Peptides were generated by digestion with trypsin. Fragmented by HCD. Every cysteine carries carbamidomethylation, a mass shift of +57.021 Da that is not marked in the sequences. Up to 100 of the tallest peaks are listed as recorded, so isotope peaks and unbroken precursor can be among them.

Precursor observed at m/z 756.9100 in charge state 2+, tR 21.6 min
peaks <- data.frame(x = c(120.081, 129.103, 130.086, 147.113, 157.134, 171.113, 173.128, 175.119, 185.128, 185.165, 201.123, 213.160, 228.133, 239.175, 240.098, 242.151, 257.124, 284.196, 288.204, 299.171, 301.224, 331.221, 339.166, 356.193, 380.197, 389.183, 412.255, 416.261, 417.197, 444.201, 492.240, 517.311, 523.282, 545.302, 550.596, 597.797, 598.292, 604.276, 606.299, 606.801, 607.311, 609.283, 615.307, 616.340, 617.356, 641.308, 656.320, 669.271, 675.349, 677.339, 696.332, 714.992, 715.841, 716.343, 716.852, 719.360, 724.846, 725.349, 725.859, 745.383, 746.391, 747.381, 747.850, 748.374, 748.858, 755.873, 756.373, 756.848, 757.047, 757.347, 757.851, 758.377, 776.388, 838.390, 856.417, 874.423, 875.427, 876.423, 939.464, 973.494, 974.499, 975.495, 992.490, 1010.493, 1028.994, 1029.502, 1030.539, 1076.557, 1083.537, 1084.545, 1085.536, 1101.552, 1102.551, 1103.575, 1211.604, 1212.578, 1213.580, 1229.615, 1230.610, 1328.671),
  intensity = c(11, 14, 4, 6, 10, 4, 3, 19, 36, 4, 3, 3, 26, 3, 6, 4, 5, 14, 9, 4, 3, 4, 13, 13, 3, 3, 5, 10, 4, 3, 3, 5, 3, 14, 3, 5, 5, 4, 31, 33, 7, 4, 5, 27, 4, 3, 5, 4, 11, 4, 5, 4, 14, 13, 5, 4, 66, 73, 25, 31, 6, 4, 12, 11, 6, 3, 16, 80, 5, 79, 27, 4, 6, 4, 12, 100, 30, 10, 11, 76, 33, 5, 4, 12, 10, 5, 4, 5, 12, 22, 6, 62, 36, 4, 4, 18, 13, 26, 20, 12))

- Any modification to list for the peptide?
  Yes, the peptide has deamidation on Q10.

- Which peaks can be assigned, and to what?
  874.423 [y(7)] | 973.494 [y(8)] | 1101.552 [y(9)] | 1102.551 [y(9) isotope] | 185.128 [b(2)] | 606.801 [y(10)-NH3^2] | 974.499 [y(8) isotope] | 606.299 [y(10)-H2O^2] | 745.383 [y(6)] | 875.427 [y(7) isotope] | 616.340 [y(5)] | 1229.615 [y(10)] | 228.133 [int VQ] | 1230.610 [y(10) isotope] | 175.119 [y(1)] | 1212.578 [y(10)-NH3] | 284.196 [b(3)] | 545.302 [y(4)] | 1213.580 [y(10)-NH3 isotope] | 356.193 [int VQQ] | 1083.537 [y(9)-H2O] | 1328.671 [y(11)] | 856.417 [y(7)-H2O] | 157.134 [a(2)] | 416.261 [y(3)] | 876.423 [y(7) 2nd isotope] | 288.204 [y(2)] | 746.391 [y(6) isotope] | 615.307 [y(10)^2] | 412.255 [b(4)] | 975.495 [y(8) 2nd isotope] | 257.124 [int QQ] | 242.151 [int QL] | 1211.604 [y(10)-H2O] | 299.171 [int AVQ] | 171.113 [int AV] | 523.282 [b(5)-NH3]

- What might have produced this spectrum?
  LAVQQVEEAQ[+0.9840]QLR (fairly confident, 95%)

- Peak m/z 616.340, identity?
  m/z 616.340 is identified as y(5), representing the last 5 residues (AQQLR), charge 1+.

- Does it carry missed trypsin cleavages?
  No missed cleavages.

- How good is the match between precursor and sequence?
  The theoretical value, m/z 756.9045, yields a relative error of +7.3 ppm.